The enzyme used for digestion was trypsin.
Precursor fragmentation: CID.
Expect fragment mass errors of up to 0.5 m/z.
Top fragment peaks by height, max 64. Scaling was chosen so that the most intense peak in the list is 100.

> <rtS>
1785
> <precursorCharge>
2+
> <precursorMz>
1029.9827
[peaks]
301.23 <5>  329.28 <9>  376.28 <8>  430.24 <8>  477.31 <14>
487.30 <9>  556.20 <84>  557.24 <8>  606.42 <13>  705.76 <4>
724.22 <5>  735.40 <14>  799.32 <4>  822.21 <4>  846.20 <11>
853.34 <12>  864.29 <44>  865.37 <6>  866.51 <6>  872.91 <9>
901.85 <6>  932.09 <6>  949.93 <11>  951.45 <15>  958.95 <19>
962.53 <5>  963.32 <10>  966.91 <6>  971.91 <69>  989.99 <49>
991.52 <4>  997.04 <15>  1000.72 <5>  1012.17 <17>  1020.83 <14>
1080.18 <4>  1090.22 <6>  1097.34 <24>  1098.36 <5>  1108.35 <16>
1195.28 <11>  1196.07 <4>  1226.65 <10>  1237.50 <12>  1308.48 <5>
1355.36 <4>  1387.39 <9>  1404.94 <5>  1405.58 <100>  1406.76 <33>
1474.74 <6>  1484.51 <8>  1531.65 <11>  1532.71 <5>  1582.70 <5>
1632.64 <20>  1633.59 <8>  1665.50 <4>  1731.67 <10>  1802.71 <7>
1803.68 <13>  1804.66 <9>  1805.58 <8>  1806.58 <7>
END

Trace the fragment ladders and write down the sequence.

A neutral mass of 2057.951 Da follows from the precursor at m/z 1029.9827 with charge 2+.

We read the y series from the C-terminus, starting from water plus a proton (19.018):
y1 376.28: +357.26 = K(+229.16)
y2 477.31: +101.03 = T
y3 606.42: +129.11 = E
y4 735.40: +128.98 = E
y5 864.29: +128.89 = E
y7 1108.35: +244.06 = possibly D + E, or F + P, or L/I + M, or M(+15.99) + P
y8 1237.50: +129.15 = E
y9 1308.48: +70.98 = A
y10 1405.58: +97.10 = P
The last y ion falls 653.38 short of MH+, which corresponds to a stretch that the mass alone does not identify

Stepping through the b ions from the N-terminus, beginning from a proton (1.007):
b1 329.28: +328.27 = V with the terminal +229.16
b2 430.24: +100.96 = T
b3 487.30: +57.06 = G
b? 822.21: +334.91 = a stretch that the mass alone does not identify
b? 951.45: +129.24 = E
b? 1080.18: +128.73 = E
b? 1195.28: +115.10 = D
b? 1582.70: +387.42 = a stretch that the mass alone does not identify
Step from the last b ion to MH+ less water: 458.25 = possibly K(+229.16) + T

Between the cleavages of b 487.30 and y 1405.58, by the precursor mass: 167.09 = a stretch that the mass alone does not identify

What the steps support is [TMT6plex]-VTG{167.09}PAEEDEEETK[TMT6plex]; they leave the rest open.

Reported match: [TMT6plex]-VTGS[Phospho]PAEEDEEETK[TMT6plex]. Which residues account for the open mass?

Gap 167.09 -> S[Phospho] (166.998)
Its calculated mass is 2057.945 Da, and the precursor gives 2057.951.

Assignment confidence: 0.99
Fragment matches:
301.23,a1
329.28,b1
376.28,y1
430.24,b2
477.31,y2
487.30,b3
556.20,b4-H3PO4
557.24,b4-H3PO4 iso1
606.42,y3
724.22,b6-H3PO4
735.40,y4
822.21,b6
853.34,b7-H3PO4
864.29,y5
865.37,y5 iso1
951.45,b7
962.53,y6-NH3
1020.83,precursor-H2O++
1080.18,b8
1097.34,b9-H3PO4
1098.36,b9-H3PO4 iso1
1108.35,y7
1195.28,b9
1226.65,b10-H3PO4
1237.50,y8
1308.48,y9
1355.36,b11-H3PO4
1405.58,y10
1406.76,y10 iso1
1474.74,y11-H3PO4
1484.51,b12-H3PO4
1531.65,y12-H3PO4
1532.71,y12-H3PO4 iso1
1582.70,b12
1632.64,y13-H3PO4
1633.59,y13-H3PO4 iso1
1665.50,b13-H2O